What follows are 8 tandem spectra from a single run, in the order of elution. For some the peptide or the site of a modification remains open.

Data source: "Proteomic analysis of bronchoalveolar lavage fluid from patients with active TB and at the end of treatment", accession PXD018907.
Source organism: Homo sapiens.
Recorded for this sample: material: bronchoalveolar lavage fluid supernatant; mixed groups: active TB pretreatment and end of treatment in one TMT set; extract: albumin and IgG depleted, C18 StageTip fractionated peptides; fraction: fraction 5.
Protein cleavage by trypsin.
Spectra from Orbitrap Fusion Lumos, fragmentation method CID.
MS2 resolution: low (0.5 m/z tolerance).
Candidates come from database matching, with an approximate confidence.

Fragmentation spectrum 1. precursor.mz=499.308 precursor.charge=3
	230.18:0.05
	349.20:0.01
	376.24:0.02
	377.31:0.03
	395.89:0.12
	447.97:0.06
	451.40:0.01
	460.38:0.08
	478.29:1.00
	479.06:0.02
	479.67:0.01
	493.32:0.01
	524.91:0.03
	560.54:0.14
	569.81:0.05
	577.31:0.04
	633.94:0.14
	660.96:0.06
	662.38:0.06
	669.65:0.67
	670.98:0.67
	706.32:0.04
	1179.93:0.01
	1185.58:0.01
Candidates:
- (+229.16)-FAEEGK(+229.16)K(+229.16) [90%]
Annotated peaks: 376.24 y1; 395.89 y3^2; 460.38 y4^2; 524.91 y5^2; 560.54 y6^2; 377.31 b1; 577.31 b3; 706.32 b4; 349.20 a1

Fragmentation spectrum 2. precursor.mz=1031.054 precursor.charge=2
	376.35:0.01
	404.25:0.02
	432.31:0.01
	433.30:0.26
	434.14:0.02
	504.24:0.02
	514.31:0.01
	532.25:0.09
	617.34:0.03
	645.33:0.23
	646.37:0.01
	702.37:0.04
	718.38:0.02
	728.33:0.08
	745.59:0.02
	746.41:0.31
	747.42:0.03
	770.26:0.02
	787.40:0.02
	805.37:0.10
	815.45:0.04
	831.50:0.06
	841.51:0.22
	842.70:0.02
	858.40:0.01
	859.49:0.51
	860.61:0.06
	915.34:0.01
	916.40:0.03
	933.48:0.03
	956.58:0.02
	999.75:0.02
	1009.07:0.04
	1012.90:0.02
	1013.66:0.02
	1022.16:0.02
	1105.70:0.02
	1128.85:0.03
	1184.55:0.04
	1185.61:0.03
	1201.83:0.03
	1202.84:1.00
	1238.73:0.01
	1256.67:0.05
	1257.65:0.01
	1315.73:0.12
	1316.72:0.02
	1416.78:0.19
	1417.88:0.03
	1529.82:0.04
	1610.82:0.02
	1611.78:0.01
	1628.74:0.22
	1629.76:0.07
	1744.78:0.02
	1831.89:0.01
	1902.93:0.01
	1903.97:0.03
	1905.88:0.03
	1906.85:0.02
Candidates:
- (+229.16)-SSQLTLPATQC(+57.02)PDGK(+229.16) [99%]
Annotated peaks: 433.30 y2; 805.37 y5; 933.48 y6; 1202.84 y9; 1315.73 y10; 1529.82 y12; 404.25 b2; 532.25 b3; 746.41 b5; 859.49 b6; 956.58 b7; 1256.67 b10; 1628.74 b13; 787.40 y5-18; 916.40 y6-17; 1184.55 y9-18; 514.31 b3-18; 728.33 b5-18; 841.51 b6-18; 1238.73 b10-18; 1610.82 b13-18; 617.34 a4; 718.38 a5; 831.50 a6; 645.33 y4 or b4; 1416.78 y11 or b11; 1022.16 prec-18^2; 434.14 y2+i; 747.42 b5+i; 842.70 b6-18+i; 860.61 b6+i; 1257.65 b10+i; 1316.72 y10+i; 1629.76 b13+i

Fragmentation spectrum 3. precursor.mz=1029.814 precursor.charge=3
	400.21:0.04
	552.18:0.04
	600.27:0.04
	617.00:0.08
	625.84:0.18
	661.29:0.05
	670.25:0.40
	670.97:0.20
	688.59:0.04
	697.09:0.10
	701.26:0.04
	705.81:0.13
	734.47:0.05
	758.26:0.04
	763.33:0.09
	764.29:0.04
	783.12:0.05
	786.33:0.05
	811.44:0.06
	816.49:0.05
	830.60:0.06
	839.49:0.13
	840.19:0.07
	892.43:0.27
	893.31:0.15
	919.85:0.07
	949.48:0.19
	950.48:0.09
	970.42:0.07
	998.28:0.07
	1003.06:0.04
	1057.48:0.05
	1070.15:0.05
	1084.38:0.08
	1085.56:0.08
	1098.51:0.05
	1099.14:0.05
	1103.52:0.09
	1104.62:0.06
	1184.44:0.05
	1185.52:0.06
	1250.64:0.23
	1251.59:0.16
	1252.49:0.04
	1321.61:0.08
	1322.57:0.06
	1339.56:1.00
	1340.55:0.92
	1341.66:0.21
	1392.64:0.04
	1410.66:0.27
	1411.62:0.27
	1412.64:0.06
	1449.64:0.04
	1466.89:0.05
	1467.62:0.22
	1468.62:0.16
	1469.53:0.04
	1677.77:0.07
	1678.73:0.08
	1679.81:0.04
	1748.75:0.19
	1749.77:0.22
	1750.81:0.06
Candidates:
- (+229.16)-LEQYEGPGFC(+57.02)GPLAPGTGGPFTTC(+57.02)HAH [99%]
Annotated peaks: 970.42 y8; 1084.38 y10; 1185.52 y11; 1339.56 y13; 670.25 y13^2; 705.81 y14^2; 919.85 y18^2; 1070.15 y21^2; 1098.51 y22^2; 600.27 b3; 763.33 b4; 892.43 b5; 949.48 b6; 1103.52 b8; 1250.64 b9; 625.84 b9^2; 1467.62 b11; 1748.75 b14; 1466.89 b26^2; 1321.61 y13-18; 661.29 y13-18^2; 1085.56 b8-18; 1449.64 b11-18; 839.49 y17^2 or b13^2; 1410.66 b10 or y14; 764.29 b4+i; 893.31 b5+i; 950.48 b6+i; 1104.62 b8+i; 1251.59 b9+i; 1322.57 y13-18+i; 1340.55 y13+i; 1468.62 b11+i; 1749.77 b14+i

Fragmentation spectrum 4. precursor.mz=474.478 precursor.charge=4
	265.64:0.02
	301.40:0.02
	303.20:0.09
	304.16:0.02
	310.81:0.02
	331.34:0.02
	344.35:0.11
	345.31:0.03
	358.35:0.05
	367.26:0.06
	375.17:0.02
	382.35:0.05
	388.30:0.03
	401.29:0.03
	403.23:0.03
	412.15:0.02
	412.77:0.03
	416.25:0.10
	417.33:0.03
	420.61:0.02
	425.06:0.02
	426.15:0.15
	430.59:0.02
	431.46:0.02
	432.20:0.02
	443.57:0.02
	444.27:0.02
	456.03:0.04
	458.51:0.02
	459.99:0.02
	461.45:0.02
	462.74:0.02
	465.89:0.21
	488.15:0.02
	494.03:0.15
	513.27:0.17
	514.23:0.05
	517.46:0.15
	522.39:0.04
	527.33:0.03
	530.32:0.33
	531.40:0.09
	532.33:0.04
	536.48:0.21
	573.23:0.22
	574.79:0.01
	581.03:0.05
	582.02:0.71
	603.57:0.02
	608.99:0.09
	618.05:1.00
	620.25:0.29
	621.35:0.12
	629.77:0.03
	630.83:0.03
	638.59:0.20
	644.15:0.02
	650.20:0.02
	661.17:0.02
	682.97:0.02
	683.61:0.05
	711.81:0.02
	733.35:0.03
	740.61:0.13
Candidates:
- (+229.16)-AGDFLEANYMNLQR and an aluminium ion in place of three protons (+23.958 Da), position not fixed by the fragments [90%]
Annotated peaks: 303.20 y2; 416.25 y3; 530.32 y4; 412.77 y6^2; 582.02 y9^2; 638.59 y10^2; 358.35 b2; 620.25 b4; 733.35 b5; 536.48 b8^2; 618.05 b9^2; 740.61 b11^2; 513.27 y4-17; 608.99 b9-18^2; 417.33 y3+i; 514.23 y4-17+i; 531.40 y4+i; 621.35 b4+i

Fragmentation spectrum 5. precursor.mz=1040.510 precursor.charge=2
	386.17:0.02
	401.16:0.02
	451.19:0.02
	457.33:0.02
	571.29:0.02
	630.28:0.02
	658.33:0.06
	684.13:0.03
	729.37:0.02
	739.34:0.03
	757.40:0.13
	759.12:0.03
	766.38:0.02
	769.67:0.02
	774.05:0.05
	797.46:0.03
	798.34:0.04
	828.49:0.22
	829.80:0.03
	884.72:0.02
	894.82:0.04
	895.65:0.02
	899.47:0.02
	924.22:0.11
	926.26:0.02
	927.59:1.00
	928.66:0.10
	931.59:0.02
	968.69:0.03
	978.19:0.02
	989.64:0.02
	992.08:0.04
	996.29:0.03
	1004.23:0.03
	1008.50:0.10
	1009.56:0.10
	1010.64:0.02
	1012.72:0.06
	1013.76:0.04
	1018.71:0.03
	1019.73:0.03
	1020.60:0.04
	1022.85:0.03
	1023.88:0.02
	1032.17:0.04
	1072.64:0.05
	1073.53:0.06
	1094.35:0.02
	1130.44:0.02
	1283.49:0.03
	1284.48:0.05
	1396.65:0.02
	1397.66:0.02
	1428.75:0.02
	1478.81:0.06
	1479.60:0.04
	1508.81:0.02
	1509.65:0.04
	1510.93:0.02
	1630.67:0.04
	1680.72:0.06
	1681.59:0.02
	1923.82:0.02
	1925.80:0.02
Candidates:
- (+229.16)-GNPWIC(+57.02)DQNLSDLYR [70%]
Annotated peaks: 451.19 y3; 766.38 y6; 1008.50 y8; 1283.49 y10; 797.46 b5; 1072.64 b7

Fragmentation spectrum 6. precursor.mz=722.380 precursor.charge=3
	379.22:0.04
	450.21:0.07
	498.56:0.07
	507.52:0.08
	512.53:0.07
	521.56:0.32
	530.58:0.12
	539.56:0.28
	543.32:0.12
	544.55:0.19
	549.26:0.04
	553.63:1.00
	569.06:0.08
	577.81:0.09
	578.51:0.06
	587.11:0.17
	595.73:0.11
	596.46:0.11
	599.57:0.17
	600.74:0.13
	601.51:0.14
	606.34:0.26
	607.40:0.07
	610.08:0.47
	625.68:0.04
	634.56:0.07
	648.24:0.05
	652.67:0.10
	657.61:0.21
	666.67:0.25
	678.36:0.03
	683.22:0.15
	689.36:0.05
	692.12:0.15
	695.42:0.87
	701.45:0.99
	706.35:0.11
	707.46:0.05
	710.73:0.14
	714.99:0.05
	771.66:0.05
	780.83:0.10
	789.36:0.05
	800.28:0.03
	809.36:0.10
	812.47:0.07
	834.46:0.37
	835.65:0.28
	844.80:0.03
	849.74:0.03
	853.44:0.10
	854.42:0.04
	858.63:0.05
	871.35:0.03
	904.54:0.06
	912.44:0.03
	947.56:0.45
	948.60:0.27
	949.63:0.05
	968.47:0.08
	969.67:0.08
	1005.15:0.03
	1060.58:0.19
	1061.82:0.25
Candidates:
- (+229.16)-IAEYM(+15.99)N(+0.98)HLIDIGVAGFR [95%]
Annotated peaks: 379.22 y3; 450.21 y4; 549.26 y5; 606.34 y6; 834.46 y8; 947.56 y9; 1060.58 y10; 599.57 y11^2; 543.32 b3; 706.35 b4; 853.44 b5; 968.47 b6; 553.63 b7^2; 610.08 b8^2; 666.67 b9^2; 780.83 b11^2; 809.36 b12^2; 858.63 b13^2; 701.45 y7-18; 678.36 a4; 607.40 y6+i; 707.46 b4+i; 854.42 b5+i; 948.60 y9+i

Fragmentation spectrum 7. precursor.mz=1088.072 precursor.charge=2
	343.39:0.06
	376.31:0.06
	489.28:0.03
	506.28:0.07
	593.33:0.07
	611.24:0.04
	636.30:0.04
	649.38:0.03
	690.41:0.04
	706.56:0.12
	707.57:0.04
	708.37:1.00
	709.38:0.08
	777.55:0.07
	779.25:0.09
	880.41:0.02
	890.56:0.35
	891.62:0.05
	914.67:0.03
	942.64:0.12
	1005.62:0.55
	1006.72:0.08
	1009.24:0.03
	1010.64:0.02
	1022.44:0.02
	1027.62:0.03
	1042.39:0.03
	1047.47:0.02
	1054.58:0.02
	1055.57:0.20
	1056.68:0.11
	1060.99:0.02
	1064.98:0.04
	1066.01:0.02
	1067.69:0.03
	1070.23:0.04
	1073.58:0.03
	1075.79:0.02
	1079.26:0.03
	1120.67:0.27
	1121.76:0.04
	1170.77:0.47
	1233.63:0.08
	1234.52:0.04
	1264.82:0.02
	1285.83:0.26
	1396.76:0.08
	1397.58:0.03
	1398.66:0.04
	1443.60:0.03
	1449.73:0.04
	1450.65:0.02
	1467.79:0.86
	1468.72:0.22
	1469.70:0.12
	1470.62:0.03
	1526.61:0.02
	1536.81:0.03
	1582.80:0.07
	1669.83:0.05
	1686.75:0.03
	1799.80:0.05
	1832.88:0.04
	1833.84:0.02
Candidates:
- (+229.16)-LYSN(+0.98)AYLN(+0.98)DLAGC(+57.02)IK(+229.16) [99%]
Annotated peaks: 376.31 y1; 489.28 y2; 649.38 y3; 706.56 y4; 777.55 y5; 890.56 y6; 1005.62 y7; 1120.67 y8; 1233.63 y9; 1396.76 y10; 1467.79 y11; 1582.80 y12; 1832.88 y14; 343.39 b1; 506.28 b2; 593.33 b3; 708.37 b4; 779.25 b5; 942.64 b6; 1055.57 b7; 1170.77 b8; 1285.83 b9; 1398.66 b10; 1526.61 b12; 1686.75 b13; 1799.80 b14; 1449.73 y11-18; 690.41 b4-18; 914.67 a6; 1027.62 a7; 1079.26 prec-18^2; 707.57 y4+i; 709.38 b4+i; 891.62 y6+i; 1006.72 y7+i; 1056.68 b7+i; 1121.76 y8+i; 1234.52 y9+i; 1397.58 y10+i; 1468.72 y11+i; 1833.84 y14+i

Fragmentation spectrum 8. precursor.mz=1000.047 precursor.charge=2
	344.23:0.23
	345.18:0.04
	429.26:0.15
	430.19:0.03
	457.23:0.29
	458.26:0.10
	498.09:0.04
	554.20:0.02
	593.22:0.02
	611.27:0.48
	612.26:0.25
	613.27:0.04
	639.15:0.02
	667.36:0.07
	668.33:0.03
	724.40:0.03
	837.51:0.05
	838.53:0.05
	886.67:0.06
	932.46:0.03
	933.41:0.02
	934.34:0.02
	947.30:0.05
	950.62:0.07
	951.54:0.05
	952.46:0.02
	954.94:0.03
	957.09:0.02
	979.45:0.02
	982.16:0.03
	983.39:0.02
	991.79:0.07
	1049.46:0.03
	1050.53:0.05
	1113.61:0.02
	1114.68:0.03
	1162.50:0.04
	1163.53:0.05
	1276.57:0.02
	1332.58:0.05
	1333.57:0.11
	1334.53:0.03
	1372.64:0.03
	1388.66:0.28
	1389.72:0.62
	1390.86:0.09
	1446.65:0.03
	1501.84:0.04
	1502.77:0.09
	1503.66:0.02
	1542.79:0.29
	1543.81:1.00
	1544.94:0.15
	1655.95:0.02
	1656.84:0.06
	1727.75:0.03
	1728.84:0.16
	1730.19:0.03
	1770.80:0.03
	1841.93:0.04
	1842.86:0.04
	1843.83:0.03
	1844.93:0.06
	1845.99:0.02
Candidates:
- (+229.16)-NIPIGLLYC(+57.02)DLPEPR [99%]
Annotated peaks: 498.09 y4; 611.27 y5; 1049.46 y8; 1162.50 y9; 1332.58 y11; 1542.79 y13; 1655.95 y14; 344.23 b1; 457.23 b2; 554.20 b3; 667.36 b4; 724.40 b5; 837.51 b6; 950.62 b7; 1113.61 b8; 1388.66 b10; 1501.84 b11; 1727.75 b13; 593.22 y5-18; 429.26 a2; 458.26 b2+i; 612.26 y5+i; 668.33 b4+i; 951.54 b7+i